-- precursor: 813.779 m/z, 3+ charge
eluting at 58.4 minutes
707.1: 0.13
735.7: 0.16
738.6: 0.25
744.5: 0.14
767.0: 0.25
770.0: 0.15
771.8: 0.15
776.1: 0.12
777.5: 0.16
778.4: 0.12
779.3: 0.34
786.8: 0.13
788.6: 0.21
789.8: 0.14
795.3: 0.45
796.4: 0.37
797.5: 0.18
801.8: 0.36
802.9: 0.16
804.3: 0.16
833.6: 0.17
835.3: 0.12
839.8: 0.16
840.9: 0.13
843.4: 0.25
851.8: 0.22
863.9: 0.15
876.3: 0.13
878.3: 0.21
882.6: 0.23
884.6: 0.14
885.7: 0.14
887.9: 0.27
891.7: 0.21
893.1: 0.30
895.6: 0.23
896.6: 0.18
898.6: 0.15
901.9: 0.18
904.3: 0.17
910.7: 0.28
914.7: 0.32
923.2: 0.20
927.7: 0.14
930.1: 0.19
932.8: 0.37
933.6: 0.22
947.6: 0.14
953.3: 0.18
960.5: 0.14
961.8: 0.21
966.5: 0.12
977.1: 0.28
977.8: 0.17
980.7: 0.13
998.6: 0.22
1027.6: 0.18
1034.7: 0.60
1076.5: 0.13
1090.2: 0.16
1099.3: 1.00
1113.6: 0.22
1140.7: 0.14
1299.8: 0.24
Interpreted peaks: 1099.3 [y19++] | 1034.7 [y18++] | 795.3 [b14++] | 914.7 [b9+] | 977.1 [y17++] | 738.6 [y6+] | 1299.8 [y10+] | 998.6 [y8+] | 1113.6 [y9+] | 851.8 [y7+ or b15++] | 1027.6 [b10+] | 744.5 [b7+] | 1140.7 [b11+] | 707.1 [y11++]
Top candidate: NKEDSGLGLILWDFLVNSKYK
Certainty: 0.99
Chemical formula: C113H175N27O33
Calculated mass: 2438.2846 Da
Cleavages seen: 11 of 20
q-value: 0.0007

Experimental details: Organisms in this study: Mesomycoplasma hyopneumoniae J and Mesomycoplasma hyopneumoniae 7448. Experimental condition: strain: 7448; treatment: control (no stress). The enzyme used for digestion was trypsin. The measurements used LTQ Orbitrap Elite as the mass spectrometer and CID for fragmentation. Expect fragment mass errors of up to 0.5 m/z.